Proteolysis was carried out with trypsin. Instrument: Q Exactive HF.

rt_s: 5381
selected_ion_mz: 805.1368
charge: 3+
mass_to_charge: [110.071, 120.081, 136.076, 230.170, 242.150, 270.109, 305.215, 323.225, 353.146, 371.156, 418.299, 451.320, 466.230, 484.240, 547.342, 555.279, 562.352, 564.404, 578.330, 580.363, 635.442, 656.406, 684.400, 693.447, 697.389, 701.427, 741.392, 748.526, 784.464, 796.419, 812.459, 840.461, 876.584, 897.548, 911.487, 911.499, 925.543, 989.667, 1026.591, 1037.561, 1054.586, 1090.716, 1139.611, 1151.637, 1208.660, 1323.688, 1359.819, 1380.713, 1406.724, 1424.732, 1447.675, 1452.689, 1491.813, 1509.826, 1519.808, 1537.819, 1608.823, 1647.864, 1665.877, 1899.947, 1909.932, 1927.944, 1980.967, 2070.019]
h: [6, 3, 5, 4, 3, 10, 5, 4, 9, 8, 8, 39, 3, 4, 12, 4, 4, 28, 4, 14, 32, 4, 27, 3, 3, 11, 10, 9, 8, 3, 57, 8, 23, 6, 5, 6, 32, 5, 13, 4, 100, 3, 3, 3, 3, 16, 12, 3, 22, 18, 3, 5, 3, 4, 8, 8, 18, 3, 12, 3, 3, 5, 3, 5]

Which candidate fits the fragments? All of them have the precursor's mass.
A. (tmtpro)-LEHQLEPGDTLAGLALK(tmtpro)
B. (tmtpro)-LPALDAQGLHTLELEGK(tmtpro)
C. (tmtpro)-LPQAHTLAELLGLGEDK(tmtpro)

(A)
Counting the matched b and y ions gives 20 for A, 2 for B and 2 for C.

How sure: 99%
What each peak is:
110.071 → immonium H
242.150 → internal QL
270.109 → internal PGD
305.215 → intact tag
371.156 → internal PGDT
418.299 → b1+
451.320 → y1+
484.240 → internal PGDTL
547.342 → b2+
555.279 → internal PGDTLA
564.404 → y2+
635.442 → y3+
656.406 → a3+
684.400 → b3+
748.526 → y4+
784.464 → a4+
796.419 → b12-NH3++
812.459 → b4+
876.584 → y6+
897.548 → a5+
925.543 → b5+
989.667 → y7+
1026.591 → a6+
1037.561 → b6-NH3+
1054.586 → b6+
1090.716 → y8+
1151.637 → b7+
1208.660 → b8+
1323.688 → b9+
1359.819 → y11+
1406.724 → b10-H2O+
1424.732 → b10+
1509.826 → a11+
1519.808 → b11-H2O+
1537.819 → b11+
1647.864 → b13-H2O+
1665.877 → b13+